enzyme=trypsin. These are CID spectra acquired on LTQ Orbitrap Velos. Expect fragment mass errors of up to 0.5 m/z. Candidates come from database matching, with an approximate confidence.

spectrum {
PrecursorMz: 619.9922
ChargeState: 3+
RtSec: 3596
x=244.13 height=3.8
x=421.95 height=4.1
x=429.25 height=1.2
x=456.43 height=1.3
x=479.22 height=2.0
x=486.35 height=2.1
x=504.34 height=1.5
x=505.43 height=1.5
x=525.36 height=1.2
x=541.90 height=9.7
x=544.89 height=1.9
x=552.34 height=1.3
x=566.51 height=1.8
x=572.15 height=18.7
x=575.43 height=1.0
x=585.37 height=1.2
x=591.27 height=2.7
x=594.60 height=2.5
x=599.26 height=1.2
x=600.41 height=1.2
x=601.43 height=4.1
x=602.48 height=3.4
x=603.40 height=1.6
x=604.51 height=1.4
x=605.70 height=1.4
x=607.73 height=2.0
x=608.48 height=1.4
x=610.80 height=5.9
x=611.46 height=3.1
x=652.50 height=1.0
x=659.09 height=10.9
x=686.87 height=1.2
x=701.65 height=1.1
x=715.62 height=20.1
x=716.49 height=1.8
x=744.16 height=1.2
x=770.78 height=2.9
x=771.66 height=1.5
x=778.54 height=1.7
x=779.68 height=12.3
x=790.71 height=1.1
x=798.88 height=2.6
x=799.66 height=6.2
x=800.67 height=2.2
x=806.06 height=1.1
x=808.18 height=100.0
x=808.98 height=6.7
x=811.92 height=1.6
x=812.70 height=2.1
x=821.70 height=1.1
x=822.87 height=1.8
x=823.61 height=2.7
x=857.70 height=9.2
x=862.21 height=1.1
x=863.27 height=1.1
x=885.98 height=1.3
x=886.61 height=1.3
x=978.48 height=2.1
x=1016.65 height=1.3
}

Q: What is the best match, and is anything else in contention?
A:
- SGVGQIEVMDLKDLEPK (99%)

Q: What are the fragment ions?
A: 421.95 is y7 2+, 486.35 is y4, 572.15 is y15 3+, 591.27 is y16 3+, 594.60 is y10 2+, 601.43 is y5, 659.09 is y11 2+, 715.62 is y12 2+, 779.68 is y13 2+, 808.18 is y14 2+ or b15 2+, 857.70 is y15 2+

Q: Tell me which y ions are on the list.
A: y4, y5, y7, y10, y11, y12, y13, y15 and y16.